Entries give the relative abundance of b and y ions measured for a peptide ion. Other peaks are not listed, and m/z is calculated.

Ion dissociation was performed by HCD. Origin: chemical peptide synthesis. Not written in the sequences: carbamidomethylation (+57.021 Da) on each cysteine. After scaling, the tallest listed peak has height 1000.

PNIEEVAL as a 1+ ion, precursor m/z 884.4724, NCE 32
203.139:20 "y(2)"
212.103:1000 "b(2)"
302.207:10 "y(3)"
325.187:590 "b(3)"
454.230:410 "b(4)"
583.272:680 "b(5)"
682.341:190 "b(6)"
753.378:70 "b(7)"

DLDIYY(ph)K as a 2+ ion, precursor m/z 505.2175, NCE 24
147.113:50 "y(1)"
229.118:400 "b(2)"
344.145:310 "b(3)"
390.142:100 "y(2)"
457.229:30 "b(4)"
553.206:470 "y(3)"
666.290:300 "y(4)"
781.317:1000 "y(5)"

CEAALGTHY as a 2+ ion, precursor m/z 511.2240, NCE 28
182.081:40 "y(1)"
290.081:670 "b(2)"
319.140:340 "y(2)"
361.118:520 "b(3)"
420.188:70 "y(3)"
420.687:80 "b(8)(2+)"
432.155:190 "b(4)"
477.209:450 "y(4)"
545.239:40 "b(5)"
590.293:450 "y(5)"
661.330:470 "y(6)"
703.308:20 "b(7)"
732.367:1000 "y(7)"
840.367:10 "b(8)"
861.410:130 "y(8)"

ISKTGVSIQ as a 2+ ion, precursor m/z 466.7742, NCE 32
147.076:1000 "y(1)"
201.123:80 "b(2)"
260.160:80 "y(2)"
329.218:30 "b(3)"
347.193:20 "y(3)"
430.266:70 "b(4)"
487.287:20 "b(5)"
586.356:120 "b(6)"
604.330:30 "y(6)"
673.388:240 "b(7)"
732.425:120 "y(7)"
786.472:40 "b(8)"
819.457:300 "y(8)"

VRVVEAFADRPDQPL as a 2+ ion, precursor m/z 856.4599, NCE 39
132.102:40 "y(1)"
229.155:290 "y(2)"
256.177:200 "b(2)"
355.245:30 "b(3)"
401.235:10 "b(7)(2+)"
454.314:40 "b(4)"
569.293:30 "y(5)"
572.317:120 "b(10)(2+)"
583.356:160 "b(5)"
654.393:120 "b(6)"
678.357:1000 "b(12)(2+)"
725.394:190 "y(6)"
742.386:90 "b(13)(2+)"
801.462:130 "b(7)"
806.926:20 "y(14)(2+)"
872.499:70 "b(8)"
911.458:40 "y(8)"
987.526:430 "b(9)"
1058.526:60 "y(9)"
1129.564:150 "y(10)"
1258.606:120 "y(11)"
1355.707:20 "b(12)"
1357.675:110 "y(12)"
1456.743:100 "y(13)"

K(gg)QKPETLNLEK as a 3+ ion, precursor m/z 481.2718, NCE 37
147.113:1000 "y(1)"
276.155:480 "y(2)"
371.204:240 "b(2)"
389.239:400 "y(3)"
503.282:990 "y(4)"
536.306:190 "y(9)(2+)"
616.366:400 "y(5)"
717.414:560 "y(6)"
846.457:230 "y(7)"
943.509:970 "y(8)"
1053.569:110 "b(8)"
1071.604:170 "y(9)"

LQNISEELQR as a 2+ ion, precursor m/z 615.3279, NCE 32
175.119:110 "y(1)"
242.150:590 "b(2)"
303.178:50 "y(2)"
356.193:340 "b(3)"
416.262:90 "y(3)"
469.277:30 "b(4)"
545.304:140 "y(4)"
558.786:10 "y(9)(2+)"
674.347:160 "y(5)"
761.379:900 "y(6)"
874.463:280 "y(7)"
988.506:1000 "y(8)"
1116.564:20 "y(9)"